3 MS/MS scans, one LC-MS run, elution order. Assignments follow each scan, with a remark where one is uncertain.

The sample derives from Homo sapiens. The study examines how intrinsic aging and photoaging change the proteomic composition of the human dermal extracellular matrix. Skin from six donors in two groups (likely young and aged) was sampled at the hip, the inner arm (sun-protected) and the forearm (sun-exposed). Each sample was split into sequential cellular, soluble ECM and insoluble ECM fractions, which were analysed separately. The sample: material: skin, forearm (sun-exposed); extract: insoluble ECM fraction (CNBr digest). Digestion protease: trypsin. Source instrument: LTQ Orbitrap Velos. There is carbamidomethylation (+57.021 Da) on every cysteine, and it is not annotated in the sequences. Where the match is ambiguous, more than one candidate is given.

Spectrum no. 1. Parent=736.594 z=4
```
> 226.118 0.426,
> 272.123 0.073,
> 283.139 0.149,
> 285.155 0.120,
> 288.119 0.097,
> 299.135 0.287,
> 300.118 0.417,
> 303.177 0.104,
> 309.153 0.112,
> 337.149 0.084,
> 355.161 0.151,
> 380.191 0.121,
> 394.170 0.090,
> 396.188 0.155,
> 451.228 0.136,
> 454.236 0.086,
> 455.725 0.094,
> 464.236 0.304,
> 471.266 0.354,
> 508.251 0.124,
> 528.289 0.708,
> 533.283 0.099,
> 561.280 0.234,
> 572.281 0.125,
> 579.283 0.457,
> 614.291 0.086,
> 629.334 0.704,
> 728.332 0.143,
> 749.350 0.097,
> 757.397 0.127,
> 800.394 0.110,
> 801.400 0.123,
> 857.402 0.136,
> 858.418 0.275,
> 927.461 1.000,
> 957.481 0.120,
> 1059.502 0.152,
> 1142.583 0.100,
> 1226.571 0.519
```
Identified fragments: {"303.177": "y3 +GAR", "471.266": "y5 +PA", "528.289": "y6 +G", "629.334": "y7 +T", "757.397": "y8 +Q", "927.461": "y10 +P[Oxidation]G", "464.236": "y10^2", "1226.571": "y13 +P[Oxidation]GE", "309.153": "b4", "380.191": "b5 +A", "451.228": "b6 +A", "508.251": "b7 +G", "579.283": "b8 +A", "749.350": "b10 +P[Oxidation]G", "454.236": "y5-NH3", "455.725": "y10-NH3^2", "561.280": "b8-H2O", "226.118": "int(PQ)", "283.139": "int(GPQ)", "299.135": "int(P[Oxidation]GQ)", "300.118": "int(GEP[Oxidation])", "355.161": "int(PAGE)", "396.188": "int(P[Oxidation]GPQ)"}
Best hit: GPPGAAGAP[Oxidation]GPQGFQGPAGEP[Oxidation]GEP[Oxidation]GQTGPAGAR (long shot)

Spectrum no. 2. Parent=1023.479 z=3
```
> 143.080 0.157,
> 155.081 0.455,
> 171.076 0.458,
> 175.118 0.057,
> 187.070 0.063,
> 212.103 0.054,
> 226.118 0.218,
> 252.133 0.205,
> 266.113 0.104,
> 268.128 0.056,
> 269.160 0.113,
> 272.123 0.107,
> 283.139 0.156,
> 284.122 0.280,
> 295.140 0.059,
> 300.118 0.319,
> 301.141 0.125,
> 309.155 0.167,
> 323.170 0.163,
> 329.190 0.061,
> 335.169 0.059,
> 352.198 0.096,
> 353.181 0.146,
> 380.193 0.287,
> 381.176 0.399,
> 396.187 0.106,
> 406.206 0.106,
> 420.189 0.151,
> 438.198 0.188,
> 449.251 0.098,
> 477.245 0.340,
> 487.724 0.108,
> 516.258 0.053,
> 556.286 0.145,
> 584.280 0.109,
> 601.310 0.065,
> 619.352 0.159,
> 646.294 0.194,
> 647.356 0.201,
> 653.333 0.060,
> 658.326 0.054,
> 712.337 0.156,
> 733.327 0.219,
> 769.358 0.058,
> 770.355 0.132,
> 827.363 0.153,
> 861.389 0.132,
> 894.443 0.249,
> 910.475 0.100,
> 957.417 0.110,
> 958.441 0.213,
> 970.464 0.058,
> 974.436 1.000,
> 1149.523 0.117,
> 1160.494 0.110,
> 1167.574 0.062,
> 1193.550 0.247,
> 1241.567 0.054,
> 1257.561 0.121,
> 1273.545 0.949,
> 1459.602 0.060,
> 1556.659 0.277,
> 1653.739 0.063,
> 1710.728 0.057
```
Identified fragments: {"175.118": "y1 +R", "329.190": "y3 +GP", "295.140": "y5^2 +P[Oxidation]M[Oxidation]", "646.294": "y6 +G", "733.327": "y7 +S", "861.389": "y9 +GA", "974.436": "y10 +P[Oxidation]", "487.724": "y10^2", "1160.494": "y12 +GE", "1273.545": "y13 +P[Oxidation]", "1459.602": "y15 +GE", "1556.659": "y16 +P", "1653.739": "y17 +P", "827.363": "y17^2", "1710.728": "y18 +G", "647.356": "b8", "957.417": "y10-NH3", "619.352": "a8", "226.118": "int(PGA)", "252.133": "int(PGP)", "266.113": "int(PGE-H2O)", "283.139": "int(GPQ)", "284.122": "int(PGE)", "300.118": "int(GEP[Oxidation])", "309.155": "int(GPPG)", "323.170": "int(PPGA)", "380.193": "int(PGPQ)", "381.176": "int(PPGE)", "406.206": "int(PGPPG)", "477.245": "int(PGPPGA)", "584.280": "int(PGPQGF)"}
Best hit: GLPGPPGAPGPQGFQGPPGEP[Oxidation]GEP[Oxidation]GASGP[Oxidation]M[Oxidation]GPR (long shot)

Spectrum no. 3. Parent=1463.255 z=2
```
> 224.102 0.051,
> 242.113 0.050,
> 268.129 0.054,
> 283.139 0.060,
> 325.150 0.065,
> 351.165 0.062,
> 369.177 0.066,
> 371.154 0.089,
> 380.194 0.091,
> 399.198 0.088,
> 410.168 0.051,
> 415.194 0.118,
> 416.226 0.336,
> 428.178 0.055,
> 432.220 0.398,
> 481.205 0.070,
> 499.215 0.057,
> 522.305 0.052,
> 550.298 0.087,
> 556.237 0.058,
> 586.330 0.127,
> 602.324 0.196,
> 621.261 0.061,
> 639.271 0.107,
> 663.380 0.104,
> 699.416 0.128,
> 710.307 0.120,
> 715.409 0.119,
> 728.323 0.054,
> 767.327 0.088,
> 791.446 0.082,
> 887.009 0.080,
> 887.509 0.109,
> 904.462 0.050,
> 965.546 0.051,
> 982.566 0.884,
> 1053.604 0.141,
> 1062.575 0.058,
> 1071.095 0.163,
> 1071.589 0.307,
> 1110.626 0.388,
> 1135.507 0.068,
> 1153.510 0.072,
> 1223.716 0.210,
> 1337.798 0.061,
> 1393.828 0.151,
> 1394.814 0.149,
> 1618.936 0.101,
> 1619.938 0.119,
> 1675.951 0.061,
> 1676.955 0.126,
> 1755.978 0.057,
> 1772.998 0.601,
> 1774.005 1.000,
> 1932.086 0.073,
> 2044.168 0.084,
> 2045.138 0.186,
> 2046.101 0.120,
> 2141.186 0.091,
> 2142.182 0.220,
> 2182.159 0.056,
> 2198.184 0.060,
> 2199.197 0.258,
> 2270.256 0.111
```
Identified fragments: {"432.220": "y4", "602.324": "y6 +GL", "715.409": "y7 +L", "982.566": "y10 +PGI", "1053.604": "y11 +A", "1110.626": "y12 +G", "1223.716": "y13 +L", "1393.828": "y15 +GL", "1618.936": "y17 +PQ", "1675.951": "y18 +G", "1772.998": "y19 +P", "887.009": "y19^2", "2141.186": "y23", "1071.095": "y23^2", "2198.184": "y24 +G", "242.113": "b3 +GPS", "428.178": "b5 +GE", "499.215": "b6 +A", "556.237": "b7 +G", "728.323": "b9 +TA", "1153.510": "b14", "415.194": "y4-NH3", "965.546": "y10-NH3", "1755.978": "y19-NH3", "1062.575": "y23-NH3^2", "224.102": "b3-H2O", "410.168": "b5-H2O", "481.205": "b6-H2O", "639.271": "b8-H2O", "710.307": "b9-H2O", "767.327": "b10-H2O", "1135.507": "b14-H2O", "268.129": "int(GPP[Oxidation])", "283.139": "int(GPQ)", "325.150": "int(GPP[Oxidation]G)", "369.177": "int(PP[Oxidation]GT)", "371.154": "int(PSGE)", "380.194": "int(PGPQ)", "550.298": "int(PGPQGL)", "887.509": "y19^2 13C", "1071.589": "y23^2 13C", "1619.938": "y17 13C", "1774.005": "y19 13C", "2142.182": "y23 13C"}
Best hit: GPSGEAGTAGPP[Oxidation]GTPGPQGLLGAPGILGLP[Oxidation]GSR (toss-up); else GPSGEAGTAGPP[Oxidation]GTPGPQGLLGAP[Oxidation]GILGLPGSR (long shot)
The peaks do not settle the modification site.